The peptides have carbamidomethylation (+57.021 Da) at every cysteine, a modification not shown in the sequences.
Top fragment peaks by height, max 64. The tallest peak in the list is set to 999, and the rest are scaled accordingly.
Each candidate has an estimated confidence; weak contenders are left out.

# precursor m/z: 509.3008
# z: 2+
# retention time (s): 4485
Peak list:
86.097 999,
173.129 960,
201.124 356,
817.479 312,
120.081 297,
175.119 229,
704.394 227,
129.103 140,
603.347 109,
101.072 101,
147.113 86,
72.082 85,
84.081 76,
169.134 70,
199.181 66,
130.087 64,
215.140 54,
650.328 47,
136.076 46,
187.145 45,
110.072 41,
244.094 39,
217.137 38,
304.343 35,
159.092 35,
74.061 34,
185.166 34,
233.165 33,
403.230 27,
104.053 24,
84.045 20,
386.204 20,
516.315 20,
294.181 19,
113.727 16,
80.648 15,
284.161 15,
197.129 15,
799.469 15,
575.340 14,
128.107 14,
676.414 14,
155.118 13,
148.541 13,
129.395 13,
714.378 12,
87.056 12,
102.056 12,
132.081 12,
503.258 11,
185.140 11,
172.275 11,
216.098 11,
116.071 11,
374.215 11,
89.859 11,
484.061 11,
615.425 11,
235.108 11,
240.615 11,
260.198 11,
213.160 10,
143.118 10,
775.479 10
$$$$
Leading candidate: TVLTSILDR
Confidence: very strong, 99%
PTMs: none
Calculated monoisotopic mass: 1016.5866 Da
Precursor error: +0.4 ppm
Matched intensity: 69%
Cleavages seen: 6 of 8
Explained peaks: 175.119 is y1; 403.230 is y3; 516.315 is y4; 603.347 is y5; 704.394 is y6; 817.479 is y7; 201.124 is b2; 386.204 is y3-NH3; 799.469 is y7-H2O; 74.061 is a1; 173.129 is a2; 185.166 is int(VL-CO); 187.145 is int(LT-CO); 197.129 is int(LT-H2O); 213.160 is int(VL); 215.140 is int(LT); 72.082 is immonium V; 86.097 is immonium L/I

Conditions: The peptides result from digestion with trypsin. Spectrometer: Q Exactive.